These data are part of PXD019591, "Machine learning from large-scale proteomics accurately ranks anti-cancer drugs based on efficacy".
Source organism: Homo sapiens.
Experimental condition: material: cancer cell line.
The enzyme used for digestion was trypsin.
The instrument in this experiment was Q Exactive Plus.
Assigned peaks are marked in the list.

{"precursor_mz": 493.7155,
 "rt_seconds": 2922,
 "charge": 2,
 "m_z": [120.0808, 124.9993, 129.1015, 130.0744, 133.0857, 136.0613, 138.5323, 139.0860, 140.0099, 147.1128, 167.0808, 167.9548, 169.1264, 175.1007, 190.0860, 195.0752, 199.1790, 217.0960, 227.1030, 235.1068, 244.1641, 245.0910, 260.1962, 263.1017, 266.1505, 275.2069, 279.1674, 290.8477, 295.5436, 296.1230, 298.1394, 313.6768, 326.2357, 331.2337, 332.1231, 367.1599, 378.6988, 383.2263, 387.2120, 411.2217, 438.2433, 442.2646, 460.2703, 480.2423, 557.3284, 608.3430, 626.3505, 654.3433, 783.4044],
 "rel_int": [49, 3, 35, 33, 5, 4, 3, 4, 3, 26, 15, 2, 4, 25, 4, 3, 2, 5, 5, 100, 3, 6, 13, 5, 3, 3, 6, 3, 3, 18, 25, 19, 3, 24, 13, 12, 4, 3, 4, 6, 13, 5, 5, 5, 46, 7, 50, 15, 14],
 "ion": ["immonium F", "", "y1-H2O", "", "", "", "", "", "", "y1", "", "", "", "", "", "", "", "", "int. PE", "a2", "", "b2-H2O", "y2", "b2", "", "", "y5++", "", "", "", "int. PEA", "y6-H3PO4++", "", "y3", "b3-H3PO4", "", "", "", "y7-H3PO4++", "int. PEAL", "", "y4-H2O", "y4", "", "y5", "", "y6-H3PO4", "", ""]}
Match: DFS[Phospho]PEALK (0.99)
Theoretical neutral mass: 985.4158 Da
Mass error: +0.7 ppm
Intensity explained: 66%
Measured neutral mass: 985.416 Da
Order not shown by the fragments: D1-F2